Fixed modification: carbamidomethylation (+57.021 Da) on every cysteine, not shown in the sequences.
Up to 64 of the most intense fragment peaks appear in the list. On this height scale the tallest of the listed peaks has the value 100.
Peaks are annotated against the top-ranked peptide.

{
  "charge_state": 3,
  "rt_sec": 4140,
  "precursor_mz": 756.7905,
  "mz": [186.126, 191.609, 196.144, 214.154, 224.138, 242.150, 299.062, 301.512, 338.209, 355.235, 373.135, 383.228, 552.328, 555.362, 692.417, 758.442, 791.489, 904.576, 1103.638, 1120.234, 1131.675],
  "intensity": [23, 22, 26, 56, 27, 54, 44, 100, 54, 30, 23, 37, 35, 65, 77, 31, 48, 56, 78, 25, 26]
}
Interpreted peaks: 214.154 is a2, 224.138 is b2-H2O, 242.150 is b2, 338.209 is b3-NH3, 355.235 is b3, 555.362 is y5, 692.417 is y6, 791.489 is y7, 904.576 is y8
Peptide: QLLAAGLLDELNLLVHPIAVR (90%)
Calculated monoisotopic mass: 2267.3365 Da
Explained intensity: 50%
Bonds covered: 6 of 20
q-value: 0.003
Neutral mass: 2267.350 Da

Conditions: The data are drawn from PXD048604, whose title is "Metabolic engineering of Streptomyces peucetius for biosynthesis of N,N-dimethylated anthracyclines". Species: Streptomyces peucetius subsp. caesius. Protein cleavage by trypsin. Acquired on Q Exactive HF with HCD.